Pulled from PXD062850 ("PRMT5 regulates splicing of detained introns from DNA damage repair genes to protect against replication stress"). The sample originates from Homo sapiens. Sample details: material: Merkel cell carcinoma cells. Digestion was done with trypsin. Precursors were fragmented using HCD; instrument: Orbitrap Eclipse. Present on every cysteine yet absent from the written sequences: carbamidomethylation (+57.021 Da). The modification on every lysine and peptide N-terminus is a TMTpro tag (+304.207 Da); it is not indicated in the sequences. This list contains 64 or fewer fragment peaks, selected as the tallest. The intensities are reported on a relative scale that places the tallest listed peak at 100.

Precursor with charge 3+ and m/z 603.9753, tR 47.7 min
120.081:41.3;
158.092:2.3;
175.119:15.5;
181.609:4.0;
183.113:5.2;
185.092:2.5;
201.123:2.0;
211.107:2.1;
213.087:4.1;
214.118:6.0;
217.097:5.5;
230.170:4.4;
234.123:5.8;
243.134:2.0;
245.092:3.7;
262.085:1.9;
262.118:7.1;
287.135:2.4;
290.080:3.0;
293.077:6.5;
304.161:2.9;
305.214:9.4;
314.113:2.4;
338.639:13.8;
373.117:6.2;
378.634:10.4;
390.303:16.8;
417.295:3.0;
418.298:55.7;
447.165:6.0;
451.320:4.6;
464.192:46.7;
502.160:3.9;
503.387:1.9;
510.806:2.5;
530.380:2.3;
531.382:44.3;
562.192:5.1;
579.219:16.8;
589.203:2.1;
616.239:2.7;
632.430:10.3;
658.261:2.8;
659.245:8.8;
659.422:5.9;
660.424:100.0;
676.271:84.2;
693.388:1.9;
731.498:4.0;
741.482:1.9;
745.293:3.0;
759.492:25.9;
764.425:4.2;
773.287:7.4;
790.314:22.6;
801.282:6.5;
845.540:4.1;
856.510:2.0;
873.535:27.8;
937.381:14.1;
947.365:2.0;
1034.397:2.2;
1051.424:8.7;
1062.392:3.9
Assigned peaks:
| m/z | ion |
|---|---|
| 660.424 | b_3 |
| 676.271 | y_5 |
| 418.298 | b_1 |
| 464.192 | y_3 |
| 531.382 | b_2 |
| 120.081 | F immonium |
| 873.535 | b_5 |
| 759.492 | b_4 |
| 790.314 | y_6 |
| 390.303 | a_1 |
| 579.219 | y_4 |
| 175.119 | y_1 |
| 937.381 | y_7 |
| 338.639 | y_5++ |
| 632.430 | a_3 |
| 305.214 | intact tag |
| 659.245 | y_5-NH3 |
| 1051.424 | y_8 |
| 773.287 | y_6-NH3 |
| 262.118 | internal NF |
| 373.117 | internal PDC |
| 447.165 | y_3-NH3 |
| 214.118 | internal VN |
| 234.123 | internal NF-CO |
| 562.192 | y_4-NH3 |
| 213.087 | internal PD |
| 845.540 | a_5 |
| 731.498 | a_4 |
| 502.160 | internal PDCE |
| 290.080 | internal CE |
| 304.161 | y_2 |
| 658.261 | y_5-H2O |
| 185.092 | internal PD-CO |
| 287.135 | y_2-NH3 |
| 158.092 | y_1-NH3 |
| 1034.397 | y_8-NH3 |
| 243.134 | internal LE |
| 856.510 | b_5-NH3 |
| 741.482 | b_4-H2O |
| 262.085 | internal CE-CO |
| 503.387 | a_2 |
Possible sequences:
1) ILEVNFNPDCER, 0.99
Error: -0.6 ppm
Share of listed intensity explained: 88%
Organism: Homo sapiens
Cleavage: one end was not made by the enzyme